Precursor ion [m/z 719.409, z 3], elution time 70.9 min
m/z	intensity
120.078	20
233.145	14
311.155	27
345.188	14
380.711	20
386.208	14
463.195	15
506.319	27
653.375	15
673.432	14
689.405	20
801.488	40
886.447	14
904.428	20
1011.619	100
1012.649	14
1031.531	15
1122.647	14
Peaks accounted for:
673.432,y6
801.488,y7 +Q
1011.619,y9 +PL
506.319,y9++
463.195,b4
904.428,b9
1122.647,y10-NH3
886.447,b9-H2O
386.208,int(SGIQ)
Leading candidate: M[+15.9949]ISDLIASGIQPLQNLSVLK, 0.90
Modified residues: oxidation on M1; Elemental formula: C95H166N24O30S; Share of listed intensity explained: 62%; Bonds covered: 5 of 19; Source protein: Maleylacetoacetate isomerase (Gstz1, Q9WVL0); Taxon: Mus musculus; Precursor neutral mass: 2155.205 Da; Order taken from the database: M1-D4, L5-G9, I10-Q11, P12-L13, N15-K20

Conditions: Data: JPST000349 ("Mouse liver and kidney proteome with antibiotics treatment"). Sampled organism(s): Mus musculus. Sample conditions: material: liver. Enzyme: trypsin. Mass spectrometer: TripleTOF 5600.